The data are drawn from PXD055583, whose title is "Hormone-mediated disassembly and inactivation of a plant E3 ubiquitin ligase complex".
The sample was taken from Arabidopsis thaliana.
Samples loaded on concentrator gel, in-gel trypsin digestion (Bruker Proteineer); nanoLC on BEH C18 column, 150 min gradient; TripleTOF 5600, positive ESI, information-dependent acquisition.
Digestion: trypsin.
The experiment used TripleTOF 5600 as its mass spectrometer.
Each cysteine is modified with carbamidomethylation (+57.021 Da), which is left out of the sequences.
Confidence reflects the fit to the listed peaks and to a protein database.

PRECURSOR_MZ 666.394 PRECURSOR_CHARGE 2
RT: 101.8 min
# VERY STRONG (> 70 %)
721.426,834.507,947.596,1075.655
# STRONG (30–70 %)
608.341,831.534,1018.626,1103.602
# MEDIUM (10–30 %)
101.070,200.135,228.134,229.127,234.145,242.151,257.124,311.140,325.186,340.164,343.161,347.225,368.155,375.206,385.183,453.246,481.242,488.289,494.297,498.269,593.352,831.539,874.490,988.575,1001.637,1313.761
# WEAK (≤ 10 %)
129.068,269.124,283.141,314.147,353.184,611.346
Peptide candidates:
- AGQGALLLNFLSK (99%)
Modified residues: none | Explained intensity: 71% | Backbone bonds with an ion: 10 of 12 | Observed mass: 1330.773 Da
Ion assignments:
y8 947.596
y7 834.507
y10 1075.655
y6 721.426
y5 608.341
y9 1018.626
y4 494.297
b3 257.124
y3 347.225
b5-NH3 368.155
y2 234.145
b5 385.183
internal LNF 375.206
a2 101.070
b6 498.269
b6-NH3 481.242
internal LN 228.134
a3 229.127
internal GAL 242.151
internal LLNF 488.289
b4 314.147
b7 611.346
b2 129.068